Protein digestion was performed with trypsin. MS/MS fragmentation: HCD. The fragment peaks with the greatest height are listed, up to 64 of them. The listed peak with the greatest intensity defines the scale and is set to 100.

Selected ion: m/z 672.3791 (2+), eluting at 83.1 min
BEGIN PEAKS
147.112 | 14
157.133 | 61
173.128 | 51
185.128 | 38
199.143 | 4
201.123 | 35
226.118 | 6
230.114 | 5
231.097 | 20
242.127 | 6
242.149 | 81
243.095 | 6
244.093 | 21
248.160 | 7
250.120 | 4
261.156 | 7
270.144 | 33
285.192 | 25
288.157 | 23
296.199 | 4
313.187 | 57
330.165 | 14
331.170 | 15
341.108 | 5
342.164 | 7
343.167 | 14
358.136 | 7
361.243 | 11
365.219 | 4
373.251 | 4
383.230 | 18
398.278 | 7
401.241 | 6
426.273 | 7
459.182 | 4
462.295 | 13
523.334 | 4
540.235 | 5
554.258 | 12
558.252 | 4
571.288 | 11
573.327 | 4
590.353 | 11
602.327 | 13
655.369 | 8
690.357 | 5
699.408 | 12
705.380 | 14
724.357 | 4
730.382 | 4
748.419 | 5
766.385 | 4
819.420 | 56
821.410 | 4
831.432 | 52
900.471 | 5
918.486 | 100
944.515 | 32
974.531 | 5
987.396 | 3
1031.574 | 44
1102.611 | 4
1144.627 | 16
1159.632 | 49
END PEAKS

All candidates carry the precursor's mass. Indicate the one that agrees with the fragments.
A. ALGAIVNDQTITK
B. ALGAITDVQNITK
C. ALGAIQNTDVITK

Select A (ALGAIVNDQTITK). How many b and y ions does each candidate match? 15 for A, 11 for B and 11 for C.

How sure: high, 99%
Annotated peaks:
918.486: y8
242.149: b3
157.133: a2
313.187: b4
819.420: y7
1159.632: y11
1031.574: y9
185.128: b2
285.192: a4
244.093: int. DQ
705.380: y6
147.112: y1
462.295: y4
590.353: y5
361.243: y3
358.136: int. NDQ
248.160: y2
398.278: a5
426.273: b5
230.114: int. QT
900.471: y8-18
1102.611: y10
573.327: y5-17
459.182: int. NDQT